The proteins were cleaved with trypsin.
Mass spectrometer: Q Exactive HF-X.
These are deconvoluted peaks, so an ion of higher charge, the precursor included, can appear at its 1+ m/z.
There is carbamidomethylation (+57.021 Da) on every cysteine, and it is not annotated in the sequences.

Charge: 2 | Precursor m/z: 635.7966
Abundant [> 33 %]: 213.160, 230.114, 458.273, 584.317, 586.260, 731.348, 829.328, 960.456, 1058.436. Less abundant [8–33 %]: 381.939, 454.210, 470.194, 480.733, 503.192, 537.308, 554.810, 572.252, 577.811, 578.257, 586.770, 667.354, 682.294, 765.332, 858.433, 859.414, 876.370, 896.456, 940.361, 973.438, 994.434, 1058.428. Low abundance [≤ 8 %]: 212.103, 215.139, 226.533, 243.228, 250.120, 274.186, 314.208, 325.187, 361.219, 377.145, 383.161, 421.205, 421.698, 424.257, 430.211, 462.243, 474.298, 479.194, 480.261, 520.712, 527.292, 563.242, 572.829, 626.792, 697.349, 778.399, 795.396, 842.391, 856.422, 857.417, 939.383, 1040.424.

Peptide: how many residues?
It has 11 residues.

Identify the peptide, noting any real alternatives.
VLTQM[Oxidation]GS[Phospho]PSVR (almost certain, 99%)

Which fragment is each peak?
- 458.273: y4
- 829.328: y7
- 584.317: y6-H3PO4
- 213.160: b2
- 960.456: y9-H3PO4
- 731.348: y7-H3PO4
- 1058.436: y9
- 230.114: int(TQ)
- 586.260: y10^2
- 682.294: y6
- 994.434: y9-CH4SO
- 940.361: y8-NH3
- 470.194: y8-H2O^2
- 859.414: y8-H3PO4
- 480.733: y9-H3PO4^2
- 765.332: y7-CH4SO
- 314.208: b3
- 479.194: y8^2
- 626.792: precursor-H2O^2
- 212.103: int(TQ-H2O)
- 939.383: y8-H2O
- 424.257: b4-H2O
- 527.292: y5-H3PO4
- 361.219: y3
- 215.139: int(LT)
- 430.211: y8-H3PO4^2
- 1040.424: y9-H2O
- 520.712: y9-H2O^2
- 274.186: y2

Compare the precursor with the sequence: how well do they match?
The calculated m/z comes out at 635.7967, for an error of -0.2 ppm.

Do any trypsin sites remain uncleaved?
Count: 0.